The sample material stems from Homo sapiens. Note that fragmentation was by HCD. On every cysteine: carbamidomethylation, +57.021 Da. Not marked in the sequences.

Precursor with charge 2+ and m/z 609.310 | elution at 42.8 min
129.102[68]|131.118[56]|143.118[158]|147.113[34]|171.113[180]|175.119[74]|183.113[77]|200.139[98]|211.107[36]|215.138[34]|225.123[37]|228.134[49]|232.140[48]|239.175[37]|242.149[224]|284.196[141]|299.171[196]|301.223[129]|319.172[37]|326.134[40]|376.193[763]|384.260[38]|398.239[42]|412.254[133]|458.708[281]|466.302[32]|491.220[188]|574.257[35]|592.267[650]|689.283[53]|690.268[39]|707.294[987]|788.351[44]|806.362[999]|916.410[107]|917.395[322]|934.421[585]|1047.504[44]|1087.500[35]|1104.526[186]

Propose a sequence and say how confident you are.
LGIQVDTDGSGR [0.99]

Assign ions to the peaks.
806.362: y8
707.294: y7
376.193: y4
592.267: y6
934.421: y9
917.395: y9-NH3
458.708: y9-H2O++
242.149: internal IQ
299.171: internal GIQ
491.220: y5
1104.526: y11
171.113: b2
143.118: a2
284.196: b3
412.254: b4
916.410: y9-H2O
200.139: internal QV-CO
175.119: y1
689.283: y7-H2O
228.134: internal QV
232.140: y2
1047.504: y10
788.351: y8-H2O
398.239: internal GIQV
690.268: y7-NH3
384.260: a4
319.172: y3
1087.500: y11-NH3
574.257: y6-H2O

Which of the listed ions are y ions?
y1, y2, y3, y4, y5, y6, y7, y8, y9, y10 and y11.

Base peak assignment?
m/z 806.362 corresponds to y8, i.e. the last 8 residues (VDTDGSGR), charge 1+.